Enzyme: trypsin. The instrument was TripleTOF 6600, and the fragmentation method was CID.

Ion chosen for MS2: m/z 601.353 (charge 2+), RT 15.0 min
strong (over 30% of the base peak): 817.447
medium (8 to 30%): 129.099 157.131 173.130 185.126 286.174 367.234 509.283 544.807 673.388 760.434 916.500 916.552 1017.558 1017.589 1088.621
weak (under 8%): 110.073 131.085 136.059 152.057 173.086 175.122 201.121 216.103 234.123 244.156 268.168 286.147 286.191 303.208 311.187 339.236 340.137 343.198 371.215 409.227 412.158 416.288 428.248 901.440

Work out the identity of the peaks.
[(303.208, "y2 +RK"), (416.288, "y3 +I"), (673.388, "y6 +AGE"), (760.434, "y7 +S"), (817.447, "y8 +G"), (409.227, "y8(2+)"), (916.500, "y9 +V"), (1017.558, "y10 +T"), (509.283, "y10(2+)"), (1088.621, "y11 +A"), (544.807, "y11(2+)"), (185.126, "b2 +IA"), (286.174, "b3 +T"), (286.191, "y2-NH3"), (268.168, "b3-H2O"), (367.234, "b4-H2O"), (157.131, "a2"), (201.121, "internal-TV")]

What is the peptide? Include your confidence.
  IATVGSAGEIRK | 0.99

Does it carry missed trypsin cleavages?
The peptide has 1, after R11.

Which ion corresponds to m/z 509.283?
The peak at m/z 509.283 is y10(2+): the last 10 residues (TVGSAGEIRK), charge 2+.

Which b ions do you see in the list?
b2 and b3.

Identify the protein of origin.
peroxidase (A0A803Q409), residues 642 to 653 (other genes whose proteins hold it: 2).